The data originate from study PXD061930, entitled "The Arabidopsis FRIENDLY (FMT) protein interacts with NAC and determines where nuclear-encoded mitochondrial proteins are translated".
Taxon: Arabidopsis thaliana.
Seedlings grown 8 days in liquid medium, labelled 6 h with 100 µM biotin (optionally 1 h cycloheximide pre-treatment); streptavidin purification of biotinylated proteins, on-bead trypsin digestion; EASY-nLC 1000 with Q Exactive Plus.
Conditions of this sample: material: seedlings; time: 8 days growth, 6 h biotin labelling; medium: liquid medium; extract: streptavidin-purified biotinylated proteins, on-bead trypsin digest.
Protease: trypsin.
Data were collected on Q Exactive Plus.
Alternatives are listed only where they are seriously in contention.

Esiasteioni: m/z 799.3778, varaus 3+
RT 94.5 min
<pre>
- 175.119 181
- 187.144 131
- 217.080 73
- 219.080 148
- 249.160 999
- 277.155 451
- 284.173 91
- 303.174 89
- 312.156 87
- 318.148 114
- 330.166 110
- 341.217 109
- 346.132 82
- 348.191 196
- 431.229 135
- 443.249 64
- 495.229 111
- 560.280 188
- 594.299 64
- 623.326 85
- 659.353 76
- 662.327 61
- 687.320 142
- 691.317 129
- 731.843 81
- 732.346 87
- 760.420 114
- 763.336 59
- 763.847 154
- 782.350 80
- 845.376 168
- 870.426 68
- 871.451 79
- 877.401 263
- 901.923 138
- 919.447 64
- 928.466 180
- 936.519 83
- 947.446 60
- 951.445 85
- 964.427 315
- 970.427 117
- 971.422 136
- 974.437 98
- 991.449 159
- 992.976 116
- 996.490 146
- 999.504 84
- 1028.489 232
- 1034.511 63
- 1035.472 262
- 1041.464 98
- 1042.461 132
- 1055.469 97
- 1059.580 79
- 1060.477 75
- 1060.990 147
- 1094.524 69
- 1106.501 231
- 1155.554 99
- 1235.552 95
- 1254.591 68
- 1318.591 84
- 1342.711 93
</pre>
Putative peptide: YLAM(+15.99)VLYHAGDMAGAIM(+31.99)QQHK
How sure: very low
Runners-up: YLAM(+15.99)VLYHAGDM(+31.99)AGAIMQQHK [very low]
The doubt is over which residue is modified.
Interpreted peaks for the first candidate:
284.17	y2
1318.59	y12
763.85	y14²⁺
845.38	y15²⁺
901.92	y16²⁺
951.45	y17²⁺
1060.48	y19²⁺
277.16	b2
348.19	b3
495.23	b4
594.30	b5
870.43	b7
691.32	b12²⁺
1028.49	y19-CH4SO²⁺
431.23	b4-CH4SO
249.16	a2
318.15	int. AM(+15.99)V